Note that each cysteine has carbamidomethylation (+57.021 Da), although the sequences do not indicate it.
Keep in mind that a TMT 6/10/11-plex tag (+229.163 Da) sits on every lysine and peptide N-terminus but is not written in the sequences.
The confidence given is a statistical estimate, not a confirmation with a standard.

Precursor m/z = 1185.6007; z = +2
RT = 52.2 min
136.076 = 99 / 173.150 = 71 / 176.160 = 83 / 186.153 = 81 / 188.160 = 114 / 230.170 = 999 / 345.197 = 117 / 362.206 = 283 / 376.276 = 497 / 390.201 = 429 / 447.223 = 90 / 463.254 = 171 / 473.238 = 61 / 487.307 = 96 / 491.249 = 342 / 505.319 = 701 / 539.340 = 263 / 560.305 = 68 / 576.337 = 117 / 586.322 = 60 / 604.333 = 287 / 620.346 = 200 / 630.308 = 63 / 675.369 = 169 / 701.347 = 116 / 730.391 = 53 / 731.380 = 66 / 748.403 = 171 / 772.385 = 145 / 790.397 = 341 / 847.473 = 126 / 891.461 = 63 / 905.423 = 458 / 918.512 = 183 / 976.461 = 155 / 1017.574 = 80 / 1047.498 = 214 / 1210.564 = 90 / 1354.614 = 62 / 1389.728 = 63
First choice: CTLADDAAYE[Methyl]VAVQDEK - 90%
Modifications: methylation on E10
Chemical formula: C96[13C]8H166N22[15N]2O36S
Monoisotopic mass: 2369.1826 Da
Source protein: Myosin-binding protein C, fast-type (Mybpc2, Q5XKE0)
Protein's organism: Mus musculus
Neutral mass: 2369.187 Da
Order not shown by the fragments: none
Peaks accounted for: [(136.076, "immonium Y"), (230.170, "tag ion"), (362.206, "a1"), (376.276, "y1"), (390.201, "b1"), (463.254, "a2"), (473.238, "b2-H2O"), (487.307, "y2-H2O"), (491.249, "b2"), (505.319, "y2"), (576.337, "a3"), (586.322, "b3-H2O"), (604.333, "b3"), (620.346, "y3"), (675.369, "b4"), (730.391, "y4-H2O"), (731.380, "y4-NH3"), (748.403, "y4"), (772.385, "b5-H2O"), (790.397, "b5"), (847.473, "y5"), (905.423, "b6"), (918.512, "y6"), (976.461, "b7"), (1017.574, "y7"), (1047.498, "b8"), (1210.564, "b9")]

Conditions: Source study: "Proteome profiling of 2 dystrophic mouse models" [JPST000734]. Taxon: Mus musculus. Conditions of this sample: strain: C57BL/6 background; material: tibialis anterior muscle; health: mixed: healthy and Duchenne muscular dystrophy models; multiplexed genotypes: wild type, mdx, mdx52 (3 mice each); fraction: IEF fraction 09. Digested with trypsin. Run on Q Exactive, fragmented with HCD.